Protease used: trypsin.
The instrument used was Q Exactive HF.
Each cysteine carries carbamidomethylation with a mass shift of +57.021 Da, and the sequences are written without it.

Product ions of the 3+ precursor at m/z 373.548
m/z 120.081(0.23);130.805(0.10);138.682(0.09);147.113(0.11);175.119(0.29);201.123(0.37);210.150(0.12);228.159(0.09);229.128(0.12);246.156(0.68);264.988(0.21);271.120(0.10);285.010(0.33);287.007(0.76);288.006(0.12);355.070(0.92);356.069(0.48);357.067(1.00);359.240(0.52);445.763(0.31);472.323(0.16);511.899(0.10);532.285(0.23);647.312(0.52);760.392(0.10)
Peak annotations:
- y1 +R, 175.119
- y2 +A, 246.156
- y3 +L, 359.240
- y4 +L, 472.323
- y7++ +RFD, 445.763
- b4, 532.285
- b5 +D, 647.312
- b6 +L, 760.392
- y2-NH3, 229.128
- a2, 201.123
- imm(F), 120.081
Ranking:
1) DIRFDLLAR	0.99
Mods: none; Chemical formula: C50H83N15O14; Theoretical neutral mass: 1117.6244 Da; Bond coverage: 6 of 8; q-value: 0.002; Residues whose order the peaks leave open: D1-I2, R3-F4